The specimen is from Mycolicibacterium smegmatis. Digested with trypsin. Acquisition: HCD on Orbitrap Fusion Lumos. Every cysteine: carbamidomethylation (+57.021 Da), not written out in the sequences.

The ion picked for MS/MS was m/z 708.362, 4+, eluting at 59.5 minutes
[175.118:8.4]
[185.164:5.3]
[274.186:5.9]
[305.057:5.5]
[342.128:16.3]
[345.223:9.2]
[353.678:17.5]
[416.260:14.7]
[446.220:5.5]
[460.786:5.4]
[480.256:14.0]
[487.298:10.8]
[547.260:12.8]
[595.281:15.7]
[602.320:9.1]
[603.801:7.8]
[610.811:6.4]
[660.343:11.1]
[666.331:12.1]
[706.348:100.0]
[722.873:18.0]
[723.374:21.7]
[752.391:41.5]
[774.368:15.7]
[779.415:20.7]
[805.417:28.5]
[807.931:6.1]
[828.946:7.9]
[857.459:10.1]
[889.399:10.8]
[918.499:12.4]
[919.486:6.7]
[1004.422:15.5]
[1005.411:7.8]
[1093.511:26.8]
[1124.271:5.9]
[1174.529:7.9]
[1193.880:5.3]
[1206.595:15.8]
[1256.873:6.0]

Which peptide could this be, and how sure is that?
GLTHADPKDPLGELLVGLDDGDDAAAVR [99%]

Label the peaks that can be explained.
y1 175.118, y2 274.186, y3 345.223, y4 416.260, b5 480.256, y5 487.298, b6 595.281, y6 602.320, b13^2+ 666.331, b14^2+ 722.873, b14^2+ M+1 723.374, y8 774.368, b15^2+ 779.415, b16^2+ 828.946, b17^2+ 857.459, y9 889.399, y10 1004.422, y12 1174.529
Another precursor seems to contribute: SSIHDLVPEDILVPEGFTR (3+, m/z 708.71): y6 706.348, b7 752.391, y7 805.417, y8 918.499, b10 1093.511, b11 1206.595